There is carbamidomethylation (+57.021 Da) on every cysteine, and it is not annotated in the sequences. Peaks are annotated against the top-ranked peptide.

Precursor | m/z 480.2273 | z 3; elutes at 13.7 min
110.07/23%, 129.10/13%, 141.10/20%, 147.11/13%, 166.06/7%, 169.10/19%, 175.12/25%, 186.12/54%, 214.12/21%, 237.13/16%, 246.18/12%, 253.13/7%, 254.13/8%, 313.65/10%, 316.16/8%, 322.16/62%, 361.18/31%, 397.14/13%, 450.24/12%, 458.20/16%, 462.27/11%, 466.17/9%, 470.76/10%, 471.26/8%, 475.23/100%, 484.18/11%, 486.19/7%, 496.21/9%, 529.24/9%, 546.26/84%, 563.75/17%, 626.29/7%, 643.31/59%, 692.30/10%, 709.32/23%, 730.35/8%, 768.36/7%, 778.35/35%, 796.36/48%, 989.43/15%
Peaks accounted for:
- y1 +R, 175.12
- y3 +GE, 361.18
- y4 +N, 475.23
- y5 +A, 546.26
- y6 +P, 643.31
- y6^2+, 322.16
- y7 +S, 730.35
- y10 +GSD, 989.43
- y11^2+ +H, 563.75
- b2 +NV, 214.12
- b4 +VH, 450.24
- b7 +GSD, 709.32
- b8 +S, 796.36
- y4-NH3, 458.20
- y5-NH3, 529.24
- y6-NH3, 626.29
- y6-NH3^2+, 313.65
- b7-NH3, 692.30
- b8-H2O, 778.35
- a2, 186.12
- a8, 768.36
- int PA-CO, 141.10
- int PA, 169.10
- int VH, 237.13
- int HGSD, 397.14
- imm(H), 110.07
Peptide candidates:
#1 NVVHGSDSPANGER (confidence 99%)
Molecular formula: C57H91N21O23 | Mass error: +0.3 ppm | Matched intensity: 85% | Cleavages seen: 9 of 13 | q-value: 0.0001 | Observed mass: 1437.660 Da | Residues the ladder does not order: N1-V2, G5-D7, G12-E13

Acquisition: The sample was taken from Marchantia polymorpha. The sample: run type: fraction series; material: thallus with rhizoids; pooled conditions: Tak-1, Tak-2, Mpfer-1, Mpmri-1; extract: strong cation exchange fractionation; fraction: SCX fraction 7. The digesting enzyme was trypsin. Spectra from Q Exactive Plus, fragmentation method HCD.